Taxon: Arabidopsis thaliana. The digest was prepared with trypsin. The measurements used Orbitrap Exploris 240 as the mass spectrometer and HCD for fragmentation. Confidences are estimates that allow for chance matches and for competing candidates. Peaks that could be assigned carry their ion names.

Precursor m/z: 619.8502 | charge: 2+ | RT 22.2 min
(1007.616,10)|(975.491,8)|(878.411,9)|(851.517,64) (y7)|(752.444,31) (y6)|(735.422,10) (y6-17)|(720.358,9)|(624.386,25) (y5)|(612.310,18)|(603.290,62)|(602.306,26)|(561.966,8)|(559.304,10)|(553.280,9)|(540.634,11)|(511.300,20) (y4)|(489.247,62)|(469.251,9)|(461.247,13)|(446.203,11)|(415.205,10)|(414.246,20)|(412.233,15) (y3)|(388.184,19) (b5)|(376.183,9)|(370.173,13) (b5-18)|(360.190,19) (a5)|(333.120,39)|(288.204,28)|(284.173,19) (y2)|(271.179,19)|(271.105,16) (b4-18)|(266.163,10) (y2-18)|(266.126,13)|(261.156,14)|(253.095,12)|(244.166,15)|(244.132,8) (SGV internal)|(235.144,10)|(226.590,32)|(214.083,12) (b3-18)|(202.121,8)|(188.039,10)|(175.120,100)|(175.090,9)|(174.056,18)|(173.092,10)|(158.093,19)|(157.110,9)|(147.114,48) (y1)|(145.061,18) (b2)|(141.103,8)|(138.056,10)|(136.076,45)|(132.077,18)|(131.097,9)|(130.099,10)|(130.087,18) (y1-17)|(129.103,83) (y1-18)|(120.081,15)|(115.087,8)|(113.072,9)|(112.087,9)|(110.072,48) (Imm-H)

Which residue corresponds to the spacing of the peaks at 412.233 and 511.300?
The match is valine (V): gap 99.067, residue mass 99.068.

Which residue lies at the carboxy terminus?
Residue: lysine (K).

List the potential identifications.
GSSGVVQLVQHK (99%)

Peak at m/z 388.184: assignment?
The peak at m/z 388.184 is b5: the first 5 residues (GSSGV), charge 1+.

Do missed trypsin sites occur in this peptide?
Missed sites: 0.

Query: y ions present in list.
y1, y2, y3, y4, y5, y6 and y7.